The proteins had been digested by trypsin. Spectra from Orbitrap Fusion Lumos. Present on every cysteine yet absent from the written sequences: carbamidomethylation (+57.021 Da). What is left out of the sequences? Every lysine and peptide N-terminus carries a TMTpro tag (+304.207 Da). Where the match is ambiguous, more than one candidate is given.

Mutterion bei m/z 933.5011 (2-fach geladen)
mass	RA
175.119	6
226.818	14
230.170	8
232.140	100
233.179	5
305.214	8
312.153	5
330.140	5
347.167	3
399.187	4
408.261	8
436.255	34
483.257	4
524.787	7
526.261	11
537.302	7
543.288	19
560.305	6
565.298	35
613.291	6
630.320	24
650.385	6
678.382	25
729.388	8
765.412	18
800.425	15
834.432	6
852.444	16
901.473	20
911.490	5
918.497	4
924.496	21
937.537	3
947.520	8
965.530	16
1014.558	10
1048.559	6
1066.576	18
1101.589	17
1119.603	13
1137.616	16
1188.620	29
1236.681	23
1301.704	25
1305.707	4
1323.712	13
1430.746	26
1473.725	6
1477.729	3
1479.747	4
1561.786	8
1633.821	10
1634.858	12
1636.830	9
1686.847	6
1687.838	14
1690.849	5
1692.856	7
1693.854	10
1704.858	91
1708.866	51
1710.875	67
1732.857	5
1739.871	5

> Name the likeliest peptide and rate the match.
MELSSLTAVSPVDGR
Confidence: 99%
Lower-ranked matches: none close

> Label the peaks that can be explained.
175.12 = y1, 232.14 = y2, 305.21 = cleaved tag, 312.15 = int(PVD), 330.14 = y3-NH3, 347.17 = y3, 399.19 = int(SPVD), 408.26 = a1, 436.26 = b1, 526.26 = y5-NH3, 537.30 = a2, 543.29 = y5, 565.30 = b2, 613.29 = y6-NH3, 630.32 = y6, 650.39 = a3, 678.38 = b3, 729.39 = y7, 765.41 = b4, 800.43 = y8, 834.43 = b5-H2O, 852.44 = b5, 901.47 = y9, 924.50 = precursor-H2O 2+, 937.54 = a6, 947.52 = b6-H2O, 965.53 = b6, 1014.56 = y10, 1048.56 = b7-H2O, 1066.58 = b7, 1101.59 = y11, 1119.60 = b8-H2O, 1137.62 = b8, 1188.62 = y12, 1236.68 = b9, 1301.70 = y13, 1305.71 = b10-H2O, 1323.71 = b10, 1430.75 = y14, 1634.86 = b13

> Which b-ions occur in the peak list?
b1, b2, b3, b4, b5, b6, b7, b8, b9, b10 and b13.

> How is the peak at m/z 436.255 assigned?
The signal at m/z 436.255 is annotated b1: the first residue (M), charge 1+.